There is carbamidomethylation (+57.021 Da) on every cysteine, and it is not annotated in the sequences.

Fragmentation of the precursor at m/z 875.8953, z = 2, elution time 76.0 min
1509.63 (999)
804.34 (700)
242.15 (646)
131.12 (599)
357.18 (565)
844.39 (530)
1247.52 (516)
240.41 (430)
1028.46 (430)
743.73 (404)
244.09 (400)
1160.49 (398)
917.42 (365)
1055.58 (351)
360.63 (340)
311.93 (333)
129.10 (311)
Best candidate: LQDFSDQLSDYYEK 90%
Chemical formula: C78H111N17O29; Error: +1.5 ppm; Intensity explained: 64%; Cleavages seen: 6 of 13; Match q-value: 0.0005; From protein: Apolipoprotein B-100 (APOB, P04114); Position in protein: 4499-4512; Taxon: Homo sapiens; Order not fixed by the main ion series: L1-Q2, D6-Q7, S9-K14
Fragment assignments: 804.34 is y6, 917.42 is y7, 1160.49 is y9, 1247.52 is y10, 1509.63 is y12, 242.15 is b2, 357.18 is b3, 129.10 is y1-18, 1028.46 is y8-17, 244.09 is internal-QD

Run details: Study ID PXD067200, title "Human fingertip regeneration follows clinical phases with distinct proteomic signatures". This one is from Homo sapiens. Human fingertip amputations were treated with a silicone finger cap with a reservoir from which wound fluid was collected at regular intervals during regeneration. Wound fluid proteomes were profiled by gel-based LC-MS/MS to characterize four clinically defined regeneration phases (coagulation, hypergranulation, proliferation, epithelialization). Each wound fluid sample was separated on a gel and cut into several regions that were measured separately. Sample details: material: wound fluid; clinical group: fingertip amputation wound; treatment: silicone finger cap. Digested with trypsin. Mass spectrometer: Q Exactive HF.